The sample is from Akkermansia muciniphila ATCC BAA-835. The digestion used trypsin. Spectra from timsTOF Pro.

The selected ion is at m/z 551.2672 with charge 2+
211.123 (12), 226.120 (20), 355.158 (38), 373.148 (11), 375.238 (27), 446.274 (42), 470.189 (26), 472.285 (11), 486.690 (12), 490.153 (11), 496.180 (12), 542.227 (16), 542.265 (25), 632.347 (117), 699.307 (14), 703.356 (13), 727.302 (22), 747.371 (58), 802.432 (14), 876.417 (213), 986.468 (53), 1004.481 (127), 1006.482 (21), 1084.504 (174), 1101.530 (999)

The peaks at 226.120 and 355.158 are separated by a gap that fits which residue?
The residue mass of glutamate (E) is 129.043, which matches the gap of 129.038.

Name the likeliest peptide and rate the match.
PQEDWAISR [confident, 99%]

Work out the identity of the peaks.
375.24,y3
446.27,y4
632.35,y5
747.37,y6
876.42,y7
1004.48,y8
226.12,b2
355.16,b3
470.19,b4
727.30,b6
986.47,y8-18
699.31,a6
542.27,p-18(2+)
1101.53,p
373.15,internal-DWA

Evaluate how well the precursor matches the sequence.
-4.7 ppm, based on a calculated m/z of 551.2698.

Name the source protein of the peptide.
Peptidase M16 domain protein (Amuc_0576, B2UPD6), residues 404 to 412.